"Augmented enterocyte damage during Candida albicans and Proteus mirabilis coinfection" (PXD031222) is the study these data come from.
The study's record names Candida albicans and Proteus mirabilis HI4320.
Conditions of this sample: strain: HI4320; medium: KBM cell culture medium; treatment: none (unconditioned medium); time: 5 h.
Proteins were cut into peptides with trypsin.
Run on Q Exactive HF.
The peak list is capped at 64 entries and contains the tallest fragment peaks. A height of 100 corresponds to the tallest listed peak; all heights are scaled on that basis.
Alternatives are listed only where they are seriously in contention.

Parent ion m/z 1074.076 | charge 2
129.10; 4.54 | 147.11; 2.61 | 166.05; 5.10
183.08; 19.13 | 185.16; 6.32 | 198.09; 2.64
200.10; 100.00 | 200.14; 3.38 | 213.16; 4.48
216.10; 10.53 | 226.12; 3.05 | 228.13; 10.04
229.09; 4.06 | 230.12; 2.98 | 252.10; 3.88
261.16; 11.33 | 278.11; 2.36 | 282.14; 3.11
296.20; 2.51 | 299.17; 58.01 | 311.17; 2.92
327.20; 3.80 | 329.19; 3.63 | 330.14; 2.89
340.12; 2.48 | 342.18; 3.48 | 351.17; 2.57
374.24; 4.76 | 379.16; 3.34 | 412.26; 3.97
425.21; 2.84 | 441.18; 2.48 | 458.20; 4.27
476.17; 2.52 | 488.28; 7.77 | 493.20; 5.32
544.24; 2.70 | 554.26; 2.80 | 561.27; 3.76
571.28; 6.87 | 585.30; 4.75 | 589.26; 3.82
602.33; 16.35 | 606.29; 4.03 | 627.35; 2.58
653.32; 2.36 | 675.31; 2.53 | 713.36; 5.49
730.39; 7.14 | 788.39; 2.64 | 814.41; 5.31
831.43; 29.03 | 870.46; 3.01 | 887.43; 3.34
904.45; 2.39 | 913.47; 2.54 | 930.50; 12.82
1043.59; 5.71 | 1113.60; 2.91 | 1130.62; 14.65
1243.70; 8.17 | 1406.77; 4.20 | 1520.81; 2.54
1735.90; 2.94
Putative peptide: AQVINTNYLSLVTQNNLNK
Conf.: 99%
Modified residues: none
Monoisotopic mass: 2146.1382 Da
Explained intensity: 86%
Bond coverage: 16 of 18
Order not shown by the fragments: A1-Q2, N5-T6
Peak identities: y1-H2O = 129.10 | y1 = 147.11 | b2-NH3 = 183.08 | internal-VI-CO = 185.16 | internal-NT-H2O = 198.09 | b2 = 200.10 | internal-QV-CO = 200.14 | internal-VI = 213.16 | internal-NT = 216.10 | internal-QV = 228.13 | internal-NN = 229.09 | internal-TQ = 230.12 | y2 = 261.16 | internal-NY = 278.11 | b3-NH3 = 282.14 | b3 = 299.17 | internal-VIN = 327.20 | internal-NTN = 330.14 | internal-NNL = 342.18 | y3 = 374.24 | internal-TNY = 379.16 | b4 = 412.26 | internal-TQNN = 458.20 | y4 = 488.28 | internal-NTNY = 493.20 | y5-NH3 = 585.30 | y5 = 602.33 | b6 = 627.35 | y6-NH3 = 713.36 | y6 = 730.39 | y7-NH3 = 814.41 | y7 = 831.43 | b8-NH3 = 887.43 | b8 = 904.45 | y8-NH3 = 913.47 | y8 = 930.50 | y9 = 1043.59 | y10-NH3 = 1113.60 | y10 = 1130.62 | y11 = 1243.70 | y12 = 1406.77 | y13 = 1520.81 | y15 = 1735.90